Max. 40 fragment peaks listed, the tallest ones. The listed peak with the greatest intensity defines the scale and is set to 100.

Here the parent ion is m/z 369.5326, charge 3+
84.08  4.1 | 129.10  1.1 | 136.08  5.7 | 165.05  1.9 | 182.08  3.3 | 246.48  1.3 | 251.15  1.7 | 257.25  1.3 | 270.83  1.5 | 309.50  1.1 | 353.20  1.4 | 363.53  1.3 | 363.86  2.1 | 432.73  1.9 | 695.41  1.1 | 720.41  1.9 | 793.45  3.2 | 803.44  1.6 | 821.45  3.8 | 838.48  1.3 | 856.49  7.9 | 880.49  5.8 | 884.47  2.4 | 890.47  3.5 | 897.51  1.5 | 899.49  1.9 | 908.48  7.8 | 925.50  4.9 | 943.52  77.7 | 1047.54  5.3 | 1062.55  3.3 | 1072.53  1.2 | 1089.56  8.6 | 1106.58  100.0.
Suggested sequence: RRGPNRTSY, 0.90
Mods: none
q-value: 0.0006
Observed mass: 1105.576 Da
Order taken from the database: R1-T7
Annotated peaks:
parent 1106.58
b8-NH3 908.48
immonium Y 136.08
b8 925.50
b7-NH3 821.45
y1 182.08
parent-NH3+++ 363.86
b6-NH3 720.41
a8 897.51
b3-NH3 353.20
parent-H2O+++ 363.53
b7 838.48

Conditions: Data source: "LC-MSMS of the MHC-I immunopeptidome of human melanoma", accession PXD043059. In terms of species, the sample is from Homo sapiens. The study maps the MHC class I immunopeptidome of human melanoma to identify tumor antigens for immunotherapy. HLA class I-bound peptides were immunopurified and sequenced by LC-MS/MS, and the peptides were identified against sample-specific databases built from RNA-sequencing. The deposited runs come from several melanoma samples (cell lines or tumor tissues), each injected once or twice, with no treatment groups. Conditions of this sample: extract: MHC class I immunoprecipitated peptides. Digestion protocol: none (no protease). Measurements were performed with orbitrap as the instrument.